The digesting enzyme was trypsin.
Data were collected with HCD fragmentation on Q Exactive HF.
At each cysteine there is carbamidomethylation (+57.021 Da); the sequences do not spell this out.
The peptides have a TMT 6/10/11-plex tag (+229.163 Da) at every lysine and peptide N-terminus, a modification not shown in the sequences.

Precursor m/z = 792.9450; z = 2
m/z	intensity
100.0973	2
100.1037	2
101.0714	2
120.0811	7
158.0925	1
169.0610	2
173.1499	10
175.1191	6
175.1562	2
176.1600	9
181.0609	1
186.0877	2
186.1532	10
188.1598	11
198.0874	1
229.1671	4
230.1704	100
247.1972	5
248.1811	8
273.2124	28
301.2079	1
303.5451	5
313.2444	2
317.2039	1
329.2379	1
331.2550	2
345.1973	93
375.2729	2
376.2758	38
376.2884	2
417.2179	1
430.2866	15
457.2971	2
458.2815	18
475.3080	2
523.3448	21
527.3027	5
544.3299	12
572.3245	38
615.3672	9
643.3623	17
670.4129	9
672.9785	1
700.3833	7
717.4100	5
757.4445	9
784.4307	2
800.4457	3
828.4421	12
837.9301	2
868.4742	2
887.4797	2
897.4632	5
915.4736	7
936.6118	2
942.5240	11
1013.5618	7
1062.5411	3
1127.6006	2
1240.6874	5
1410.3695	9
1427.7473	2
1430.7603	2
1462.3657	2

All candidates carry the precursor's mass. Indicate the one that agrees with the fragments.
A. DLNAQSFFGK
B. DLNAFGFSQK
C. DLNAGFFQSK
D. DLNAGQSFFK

Option: D; peptide: DLNAGQSFFK.

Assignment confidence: 99%
Identified fragments: imm. Q = 101.07 | imm. F = 120.08 | int NA-CO = 158.09 | int NA = 186.09 | tag ion = 230.17 | a1 = 317.20 | b1 = 345.20 | y1 = 376.28 | a2 = 430.29 | b2 = 458.28 | y2 = 523.34 | a3 = 544.33 | b3 = 572.32 | a4 = 615.37 | b4 = 643.36 | y3 = 670.41 | b5 = 700.38 | y4 = 757.44 | parent-NH3^2+ = 784.43 | a6 = 800.45 | b6 = 828.44 | y5-NH3 = 868.47 | a7 = 887.48 | b7-H2O = 897.46 | b7 = 915.47 | y6 = 942.52 | y7 = 1013.56 | b8 = 1062.54 | y8 = 1127.60 | y9 = 1240.69